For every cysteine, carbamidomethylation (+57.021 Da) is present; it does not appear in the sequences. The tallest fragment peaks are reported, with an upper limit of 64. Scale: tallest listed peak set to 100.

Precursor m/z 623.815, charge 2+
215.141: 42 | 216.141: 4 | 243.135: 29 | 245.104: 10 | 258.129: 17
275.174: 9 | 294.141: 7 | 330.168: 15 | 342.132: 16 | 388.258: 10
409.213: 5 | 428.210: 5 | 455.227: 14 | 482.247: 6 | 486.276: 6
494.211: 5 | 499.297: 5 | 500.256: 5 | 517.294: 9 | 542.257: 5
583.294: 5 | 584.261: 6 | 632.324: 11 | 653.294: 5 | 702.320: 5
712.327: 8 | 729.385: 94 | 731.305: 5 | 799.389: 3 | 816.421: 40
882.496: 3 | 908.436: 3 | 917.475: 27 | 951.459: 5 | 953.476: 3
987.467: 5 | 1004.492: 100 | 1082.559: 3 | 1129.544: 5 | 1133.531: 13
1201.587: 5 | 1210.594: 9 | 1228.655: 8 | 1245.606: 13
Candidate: LESTSPDEIQK
Probability correct: 0.99
Monoisotopic mass: 1245.6089 Da
Share of listed intensity explained: 72%
Cleavages seen: 9 of 10
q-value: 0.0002
Neutral mass: 1245.615 Da
Stretches of unproven order: Q10-K11
Ions assigned: {"275.174": "y2", "388.258": "y3", "517.294": "y4", "632.324": "y5", "729.385": "y6", "816.421": "y7", "917.475": "y8", "1004.492": "y9", "1133.531": "y10", "243.135": "b2", "330.168": "b3", "499.297": "y4-H2O", "799.389": "y7-NH3", "987.467": "y9-NH3", "712.327": "b7-H2O", "215.141": "a2", "342.132": "int PDE"}

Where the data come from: The material is from Xenopus laevis. Experimental condition: material: chromatin immunoprecipitate from sperm nuclei replicated in egg extract; extract: formaldehyde cross-linked chromatin immunoprecipitation, in-gel tryptic digest. Cleavage enzyme: trypsin. The data come from TripleTOF 4600.